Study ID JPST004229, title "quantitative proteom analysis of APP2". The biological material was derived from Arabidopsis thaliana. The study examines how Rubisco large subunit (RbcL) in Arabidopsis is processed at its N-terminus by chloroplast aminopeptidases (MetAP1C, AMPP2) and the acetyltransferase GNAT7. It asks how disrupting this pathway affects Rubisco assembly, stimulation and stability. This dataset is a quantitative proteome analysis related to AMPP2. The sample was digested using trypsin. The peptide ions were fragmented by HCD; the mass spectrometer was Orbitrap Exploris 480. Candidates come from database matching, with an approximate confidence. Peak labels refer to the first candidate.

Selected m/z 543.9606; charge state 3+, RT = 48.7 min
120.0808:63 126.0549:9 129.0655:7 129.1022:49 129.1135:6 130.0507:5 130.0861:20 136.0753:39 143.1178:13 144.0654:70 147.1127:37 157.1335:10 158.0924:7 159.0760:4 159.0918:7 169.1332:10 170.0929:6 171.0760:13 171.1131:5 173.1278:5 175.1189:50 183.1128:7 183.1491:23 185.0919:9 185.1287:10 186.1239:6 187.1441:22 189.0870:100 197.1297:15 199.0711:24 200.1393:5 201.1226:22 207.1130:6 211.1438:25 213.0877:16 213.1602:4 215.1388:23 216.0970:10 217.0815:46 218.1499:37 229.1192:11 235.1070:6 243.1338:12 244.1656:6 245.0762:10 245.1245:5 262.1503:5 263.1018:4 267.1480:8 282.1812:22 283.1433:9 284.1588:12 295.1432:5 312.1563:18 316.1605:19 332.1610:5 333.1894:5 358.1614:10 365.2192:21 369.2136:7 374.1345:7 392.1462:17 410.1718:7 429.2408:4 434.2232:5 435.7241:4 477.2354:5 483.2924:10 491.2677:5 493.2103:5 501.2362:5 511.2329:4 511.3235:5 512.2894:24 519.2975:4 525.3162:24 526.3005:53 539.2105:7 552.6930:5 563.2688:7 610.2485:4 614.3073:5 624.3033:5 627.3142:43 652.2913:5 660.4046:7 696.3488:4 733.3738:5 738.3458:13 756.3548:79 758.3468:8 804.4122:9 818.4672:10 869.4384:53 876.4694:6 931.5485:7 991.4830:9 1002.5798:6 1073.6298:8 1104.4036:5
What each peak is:
* 147.1127 = y_1
* 218.1499 = y_2
* 434.2232 = y_4
* 563.2688 = y_5
* 733.3738 = y_7
* 804.4122 = y_8
* 171.1131 = b_2
* 501.2362 = b_5
* 129.1022 = y_1-H2O
* 130.0861 = y_1-NH3
* 200.1393 = y_2-H2O
* 201.1226 = y_2-NH3
* 696.3488 = b_7-NH3
* 143.1178 = a_2
What it could be: {"LGSDQLVLAGLESEAK": 0.90}
Modifications: none
Chemical formula: C70H120N18O26
Calculated mass: 1628.8621 Da
Explained intensity: 14%
Cleavages seen: 8 of 15
Observed mass: 1628.860 Da
Looks chimeric with: DTLEDFFAK (2+), giving b_2 217.0815, y_3 365.2192, y_4 512.2894, y_5 627.3142, y_6 756.3548, y_7 869.4384